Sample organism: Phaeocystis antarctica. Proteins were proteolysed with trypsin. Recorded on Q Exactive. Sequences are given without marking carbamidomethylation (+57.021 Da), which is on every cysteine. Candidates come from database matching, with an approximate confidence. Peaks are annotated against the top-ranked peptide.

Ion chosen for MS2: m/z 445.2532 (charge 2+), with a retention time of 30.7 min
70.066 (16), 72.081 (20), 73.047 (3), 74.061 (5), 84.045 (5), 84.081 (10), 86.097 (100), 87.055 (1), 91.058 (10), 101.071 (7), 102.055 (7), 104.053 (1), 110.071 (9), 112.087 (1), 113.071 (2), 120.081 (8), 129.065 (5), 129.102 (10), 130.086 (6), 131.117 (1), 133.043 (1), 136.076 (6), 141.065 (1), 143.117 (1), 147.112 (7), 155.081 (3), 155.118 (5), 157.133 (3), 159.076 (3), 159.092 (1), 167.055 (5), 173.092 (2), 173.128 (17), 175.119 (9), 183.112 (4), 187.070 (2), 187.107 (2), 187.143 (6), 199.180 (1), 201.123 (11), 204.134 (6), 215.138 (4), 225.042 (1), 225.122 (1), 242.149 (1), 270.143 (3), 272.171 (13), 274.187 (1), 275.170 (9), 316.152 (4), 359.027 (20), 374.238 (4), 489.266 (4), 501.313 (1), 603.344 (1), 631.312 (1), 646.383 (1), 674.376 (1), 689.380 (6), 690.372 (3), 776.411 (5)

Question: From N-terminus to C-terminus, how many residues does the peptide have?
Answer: It contains 9 residues.

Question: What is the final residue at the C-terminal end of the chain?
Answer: K (lysine).

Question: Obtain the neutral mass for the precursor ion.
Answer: Multiplying (m/z − 1.00728) by 2 gives a neutral mass of 888.492 Da.

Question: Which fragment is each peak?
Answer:
- 86.10: imm L/I
- 72.08: imm V
- 173.13: a2
- 201.12: b2
- 129.10: y1-H2O
- 84.08: imm K-NH3
- 275.17: y3
- 147.11: y1
- 101.07: int(AG-CO)
- 689.38: y7
- 130.09: y1-NH3
- 204.13: y2
- 129.07: int(AG)
- 776.41: y8
- 489.27: y5
- 316.15: int(SLD)
- 374.24: y4
- 183.11: b2-H2O
- 270.14: b3-H2O
- 187.11: y2-NH3

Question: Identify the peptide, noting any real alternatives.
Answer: LSSLDVAGK (confidence 0.99)

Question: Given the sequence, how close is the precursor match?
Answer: Taking 445.2531 as the calculated m/z, the error equals +0.2 ppm.

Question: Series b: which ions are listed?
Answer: b2.